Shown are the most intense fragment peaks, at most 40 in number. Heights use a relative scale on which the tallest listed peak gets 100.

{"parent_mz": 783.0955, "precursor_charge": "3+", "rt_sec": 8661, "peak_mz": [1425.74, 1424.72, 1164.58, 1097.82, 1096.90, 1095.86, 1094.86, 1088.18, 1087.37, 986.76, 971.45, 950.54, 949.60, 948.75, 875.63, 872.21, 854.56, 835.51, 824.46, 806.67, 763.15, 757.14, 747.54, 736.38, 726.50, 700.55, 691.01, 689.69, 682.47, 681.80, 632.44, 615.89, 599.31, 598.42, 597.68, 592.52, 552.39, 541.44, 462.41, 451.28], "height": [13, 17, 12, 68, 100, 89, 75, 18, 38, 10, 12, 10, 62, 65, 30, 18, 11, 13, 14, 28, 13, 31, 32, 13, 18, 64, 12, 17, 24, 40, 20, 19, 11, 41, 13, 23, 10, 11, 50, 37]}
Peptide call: [+304.2071]-AK[+304.2071]DFLTDLVMSEVDR (prob. 99%)
Mods: a TMTpro tag on the N-terminus and a TMTpro tag on K2 | Elemental formula: C91[13C]14H173N21[15N]4O32S | Monoisotopic mass: 2346.2750 Da | Precursor mass error: -4.4 ppm | Backbone bonds with an ion: 8 of 14 | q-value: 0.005 | Organism: Homo sapiens | Measured neutral mass: 2346.265 Da | Stretches of unproven order: K2-D3, F4-L5, T6-D7, S11-D14
Assigned peaks:
* 736.38 = y_6
* 835.51 = y_7
* 1164.58 = y_10
* 1424.72 = y_12
* 986.76 = y_14^2
* 462.41 = b_3^2
* 592.52 = b_5^2
* 700.55 = b_7^2
* 757.14 = b_8^2
* 806.67 = b_9^2
* 872.21 = b_10^2
* 1087.37 = b_14^2
* 1425.74 = y_12 13C

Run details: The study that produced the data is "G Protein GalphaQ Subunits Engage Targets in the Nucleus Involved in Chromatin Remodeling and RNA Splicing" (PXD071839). The specimen is from Homo sapiens. Conditions of this sample: strain: HEK293A; material: cells; extract: streptavidin pulldown of biotinylated proteins; multiplexed conditions: Galphaq(Q209L)-TurboID, Galphaq(wild type)-TurboID, TurboID-CaaX control. Proteins were subjected to digestion with trypsin. Instrument and fragmentation method: Orbitrap Fusion, CID. The fragment scans are low resolution (about ±0.5 m/z).